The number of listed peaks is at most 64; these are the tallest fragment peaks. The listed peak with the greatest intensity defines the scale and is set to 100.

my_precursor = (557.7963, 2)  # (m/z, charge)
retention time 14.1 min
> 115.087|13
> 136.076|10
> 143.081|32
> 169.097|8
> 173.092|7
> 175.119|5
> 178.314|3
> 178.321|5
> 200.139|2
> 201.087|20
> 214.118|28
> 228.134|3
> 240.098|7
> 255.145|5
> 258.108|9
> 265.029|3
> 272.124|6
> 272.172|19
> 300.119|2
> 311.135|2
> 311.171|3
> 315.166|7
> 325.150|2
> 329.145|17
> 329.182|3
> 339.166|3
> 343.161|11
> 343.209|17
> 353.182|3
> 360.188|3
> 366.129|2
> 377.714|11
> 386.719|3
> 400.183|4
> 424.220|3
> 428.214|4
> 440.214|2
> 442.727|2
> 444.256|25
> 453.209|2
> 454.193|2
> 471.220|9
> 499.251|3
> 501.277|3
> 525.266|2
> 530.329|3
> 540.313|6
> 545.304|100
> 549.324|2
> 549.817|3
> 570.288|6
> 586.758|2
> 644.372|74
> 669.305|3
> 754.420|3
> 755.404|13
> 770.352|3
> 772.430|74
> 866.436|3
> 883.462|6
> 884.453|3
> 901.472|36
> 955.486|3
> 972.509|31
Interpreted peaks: 175.119 [y(1)], 272.172 [y(2)], 343.209 [y(3)], 444.256 [y(4)], 545.304 [y(5)], 644.372 [y(6)], 772.430 [y(7)], 386.719 [y(7)^2+], 901.472 [y(8)], 972.509 [y(9)], 143.081 [b(2)], 214.118 [b(3)], 343.161 [b(4)], 471.220 [b(5)], 570.288 [b(6)], 255.145 [y(2)-NH3], 754.420 [y(7)-H2O], 755.404 [y(7)-NH3], 377.714 [y(7)-H2O^2+], 883.462 [y(8)-H2O], 884.453 [y(8)-NH3], 442.727 [y(8)-NH3^2+], 955.486 [y(9)-NH3], 325.150 [b(4)-H2O], 453.209 [b(5)-H2O], 454.193 [b(5)-NH3], 115.087 [a(2)], 315.166 [a(4)], 169.097 [int AP], 173.092 [int TA], 200.139 [int QV-CO], 201.087 [int AE], 228.134 [int QV], 240.098 [int EQ-H2O], 258.108 [int EQ], 272.124 [int AAE], 311.135 [int AEQ-H2O], 311.171 [int QVT-H2O], 329.145 [int AEQ], 329.182 [int QVT], 400.183 [int AAEQ], 428.214 [int AEQV]
Ranking: {"AAAEQVTTAPR": "almost certain"}
Chemical formula: C46H79N15O17
Calculated monoisotopic mass: 1113.5778 Da
Precursor mass error: +0.2 ppm
Explained intensity: 90%
Bond coverage: 9 of 10
Neutral mass: 1113.578 Da
Stretches of unproven order: none

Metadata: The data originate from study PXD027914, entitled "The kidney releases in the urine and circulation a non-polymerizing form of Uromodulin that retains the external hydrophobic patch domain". Experimental condition: organism: Homo sapiens; method: Orbitrap Fusion Lumos, trypsin digest, EThcD. Peptides were produced with trypsin as the protease. Precursors were fragmented using HCD.